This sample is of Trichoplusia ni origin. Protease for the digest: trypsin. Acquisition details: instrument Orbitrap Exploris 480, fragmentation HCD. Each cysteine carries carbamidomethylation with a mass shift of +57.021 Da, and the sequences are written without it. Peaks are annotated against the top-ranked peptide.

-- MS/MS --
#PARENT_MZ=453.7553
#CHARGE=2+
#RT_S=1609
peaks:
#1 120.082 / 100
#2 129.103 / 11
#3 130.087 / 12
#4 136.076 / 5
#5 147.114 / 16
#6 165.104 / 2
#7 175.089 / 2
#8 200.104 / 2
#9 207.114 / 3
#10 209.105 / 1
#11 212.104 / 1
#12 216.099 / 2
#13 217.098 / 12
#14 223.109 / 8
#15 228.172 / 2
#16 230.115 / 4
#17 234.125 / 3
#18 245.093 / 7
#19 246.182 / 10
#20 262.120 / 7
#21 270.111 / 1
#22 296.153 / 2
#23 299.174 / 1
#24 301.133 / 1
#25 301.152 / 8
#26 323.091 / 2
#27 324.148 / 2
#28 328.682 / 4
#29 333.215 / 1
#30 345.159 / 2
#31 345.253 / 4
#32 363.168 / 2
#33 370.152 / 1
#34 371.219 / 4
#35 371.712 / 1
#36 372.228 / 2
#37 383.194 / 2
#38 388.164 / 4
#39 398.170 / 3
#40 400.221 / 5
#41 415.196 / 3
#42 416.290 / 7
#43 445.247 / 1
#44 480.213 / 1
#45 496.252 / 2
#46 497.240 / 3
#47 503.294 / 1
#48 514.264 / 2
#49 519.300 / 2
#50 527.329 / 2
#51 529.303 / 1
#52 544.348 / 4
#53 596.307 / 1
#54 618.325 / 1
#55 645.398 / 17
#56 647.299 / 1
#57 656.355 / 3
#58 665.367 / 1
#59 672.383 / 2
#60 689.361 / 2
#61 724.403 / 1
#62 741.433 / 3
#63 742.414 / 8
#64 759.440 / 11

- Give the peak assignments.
  120.082 -> imm(F) | 129.103 -> y1-H2O | 130.087 -> y1-NH3 | 147.114 -> y1 | 200.104 -> int. QA | 212.104 -> int. TQ-H2O | 216.099 -> int. NT | 228.172 -> y2-H2O | 230.115 -> int. TQ | 234.125 -> a2 | 245.093 -> b2-NH3 | 246.182 -> y2 | 262.120 -> b2 | 299.174 -> int. QAV | 301.152 -> int. TQA | 345.159 -> b3-H2O | 345.253 -> y3 | 363.168 -> b3 | 371.219 -> y7-H2O^2 | 371.712 -> y7-NH3^2 | 400.221 -> int. TQAV | 415.196 -> int. NTQA | 416.290 -> y4 | 445.247 -> prec-NH3^2 | 544.348 -> y5 | 645.398 -> y6 | 741.433 -> y7-H2O | 742.414 -> y7-NH3 | 759.440 -> y7

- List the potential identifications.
  * FNTQAVVK (prob. 0.99)

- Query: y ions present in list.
  y1, y2, y3, y4, y5, y6 and y7.

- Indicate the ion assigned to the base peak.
  It is imm(F) at m/z 120.082: the immonium ion of phenylalanine.

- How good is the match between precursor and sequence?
  The theoretical value, m/z 453.7558, yields a relative error of -1.1 ppm.